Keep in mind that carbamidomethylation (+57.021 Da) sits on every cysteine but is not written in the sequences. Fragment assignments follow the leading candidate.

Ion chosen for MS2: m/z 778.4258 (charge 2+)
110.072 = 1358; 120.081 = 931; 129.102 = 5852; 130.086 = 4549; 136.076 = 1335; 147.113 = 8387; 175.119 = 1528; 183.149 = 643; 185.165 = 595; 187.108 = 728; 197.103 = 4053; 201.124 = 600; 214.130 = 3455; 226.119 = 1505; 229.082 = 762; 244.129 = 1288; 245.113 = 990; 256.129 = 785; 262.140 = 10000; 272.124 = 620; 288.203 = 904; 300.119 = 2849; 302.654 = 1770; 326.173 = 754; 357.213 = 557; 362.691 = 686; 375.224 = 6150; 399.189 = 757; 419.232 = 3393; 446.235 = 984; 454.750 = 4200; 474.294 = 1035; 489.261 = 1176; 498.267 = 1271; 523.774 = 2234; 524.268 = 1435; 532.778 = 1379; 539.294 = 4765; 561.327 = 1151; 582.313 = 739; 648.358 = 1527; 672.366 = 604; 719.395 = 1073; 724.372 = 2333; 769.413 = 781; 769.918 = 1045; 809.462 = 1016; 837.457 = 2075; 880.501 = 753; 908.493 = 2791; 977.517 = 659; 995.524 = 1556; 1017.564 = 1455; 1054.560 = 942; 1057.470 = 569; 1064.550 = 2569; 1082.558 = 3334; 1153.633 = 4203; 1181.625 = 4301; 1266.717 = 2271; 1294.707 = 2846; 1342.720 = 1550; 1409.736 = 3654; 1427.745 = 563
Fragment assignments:
mz,ion
147.113,y1 +K
262.140,y2 +D
375.224,y3 +L
474.294,y4 +V
561.327,y5 +S
648.358,y6 +S
719.395,y7 +A
1017.564,y10 +ANL
1342.720,y13 +PLD
214.130,b2 +GR
539.294,b5 +PLD
724.372,b7 +AN
362.691,b7++
837.457,b8 +L
419.232,b8++
908.493,b9 +A
454.750,b9++
995.524,b10 +S
498.267,b10++
1082.558,b11 +S
1181.625,b12 +V
1294.707,b13 +L
1409.736,b14 +D
129.102,y1-H2O
130.086,y1-NH3
244.129,y2-H2O
245.113,y2-NH3
357.213,y3-H2O
197.103,b2-NH3
446.235,b9-NH3++
977.517,b10-H2O
489.261,b10-H2O++
1064.550,b11-H2O
532.778,b11-H2O++
582.313,b12-H2O++
809.462,a8
880.501,a9
1054.560,a11
1153.633,a12
1266.717,a13
769.413,precursor-H2O++
769.918,precursor-NH3++
187.108,int. SV
326.173,int. PLD
Rank 1: GRPLDANLASSVLDK [99%]
Chemical formula: C66H114N20O23; Calculated mass: 1554.8366 Da; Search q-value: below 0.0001; From protein: Lipase maturation factor (EmuJ_000995800, A0A068YFY9); Precursor neutral mass: 1554.837 Da; Order not shown by the fragments: G1-R2, P3-D5, A6-N7

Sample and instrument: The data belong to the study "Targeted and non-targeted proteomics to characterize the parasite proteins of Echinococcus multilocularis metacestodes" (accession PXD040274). The sample analysed here came from Echinococcus multilocularis. Sample conditions: material: metacestode vesicle tissue; method: nanoLC C18, Q Exactive, data-dependent label-free. enzyme=trypsin. Precursors were fragmented using HCD.